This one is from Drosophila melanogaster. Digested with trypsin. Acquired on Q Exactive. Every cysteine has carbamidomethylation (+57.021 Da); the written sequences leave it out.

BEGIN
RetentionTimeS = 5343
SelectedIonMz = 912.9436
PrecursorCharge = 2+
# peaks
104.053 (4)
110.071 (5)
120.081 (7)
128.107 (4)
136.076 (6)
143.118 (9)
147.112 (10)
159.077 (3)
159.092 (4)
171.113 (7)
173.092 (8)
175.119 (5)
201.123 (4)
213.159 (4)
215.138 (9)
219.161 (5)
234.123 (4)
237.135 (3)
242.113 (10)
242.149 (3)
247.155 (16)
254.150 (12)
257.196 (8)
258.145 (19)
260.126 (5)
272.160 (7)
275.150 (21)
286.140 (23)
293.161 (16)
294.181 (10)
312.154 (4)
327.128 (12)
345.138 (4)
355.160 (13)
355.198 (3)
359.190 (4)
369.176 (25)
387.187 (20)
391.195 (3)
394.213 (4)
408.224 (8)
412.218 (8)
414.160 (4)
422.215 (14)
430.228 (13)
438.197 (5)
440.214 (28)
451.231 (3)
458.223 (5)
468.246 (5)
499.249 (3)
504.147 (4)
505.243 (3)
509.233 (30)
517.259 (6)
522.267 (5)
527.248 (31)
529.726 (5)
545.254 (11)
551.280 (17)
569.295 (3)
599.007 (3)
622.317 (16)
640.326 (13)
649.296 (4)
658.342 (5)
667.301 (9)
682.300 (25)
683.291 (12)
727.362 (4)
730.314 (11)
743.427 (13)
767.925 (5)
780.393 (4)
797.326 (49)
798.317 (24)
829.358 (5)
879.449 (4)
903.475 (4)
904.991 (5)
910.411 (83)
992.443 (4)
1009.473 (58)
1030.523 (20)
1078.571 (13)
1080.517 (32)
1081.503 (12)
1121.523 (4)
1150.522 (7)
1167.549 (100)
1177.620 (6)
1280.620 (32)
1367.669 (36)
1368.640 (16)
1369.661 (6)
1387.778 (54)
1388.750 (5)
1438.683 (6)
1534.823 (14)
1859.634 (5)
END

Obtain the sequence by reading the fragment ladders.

The precursor at m/z 912.9436 with charge 2+ has a neutral mass of 1823.873 Da.

y ladder (C-terminus first), start = water + proton (19.018):
y1 147.112: +128.094 = K
y2 294.181: +147.069 = F
y3 408.224: +114.043 = N
y4 522.267: +114.043 = N
y5 682.300: +160.033 = C(+57.02)
y6 797.326: +115.026 = D
y7 910.411: +113.085 = L/I
y8 1009.473: +99.062 = V
y9 1080.517: +71.044 = A
y10 1167.549: +87.032 = S
y11 1280.620: +113.071 = L/I
y12 1367.669: +87.049 = S
Mass difference, last y ion to MH+: 457.21 = a stretch of undetermined residues

Start at 1.007 (a proton) and follow the b series from the N-terminus:
b ion 286.140: +285.133 = a gap consistent with E + R, or V + W
b ion 387.187: +101.047 = T
b ion 458.223: +71.036 = A
b ion 545.254: +87.031 = S
b ion 658.342: +113.088 = L/I

These steps get as far as <gap 285.133>TASLSAVLDCNNFK, leaving the gaps open. I and L are not distinguished.

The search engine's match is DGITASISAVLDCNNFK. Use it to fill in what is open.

- DGI: calculated 285.132, observed 285.133
Total: 1823.872 Da calculated, 1823.873 Da from the precursor.

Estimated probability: 99%
Fragment matches: y10 (1167.549) | y7 (910.411) | y8 (1009.473) | y6 (797.326) | y12 (1367.669) | y9 (1080.517) | y11 (1280.620) | b6-H2O (527.248) | b5-H2O (440.214) | y5 (682.300) | b4-H2O (369.176) | b3 (286.140) | b4 (387.187) | a3 (258.145) | b7-H2O (640.326) | a5 (430.228) | internal-GIT-H2O (254.150) | b6 (545.254) | y1 (147.112) | y2 (294.181) | internal-TAS-H2O (242.113) | internal-IT (215.138) | internal-GI-CO (143.118) | y3 (408.224) | internal-TA (173.092) | y10-NH3 (1150.522) | internal-GI (171.113) | imm(F) (120.081) | internal-GIT (272.160) | y13 (1438.683) | a6 (517.259) | y4 (522.267) | b7 (658.342) | b5 (458.223) | internal-TAS (260.126) | internal-VL (213.159) | a4 (359.190) | y8-NH3 (992.443) | b8-H2O (727.362) | internal-SI (201.123) | internal-DCNN (504.147) | y8^2+ (505.243) | internal-AS (159.077) | y3-NH3 (391.195)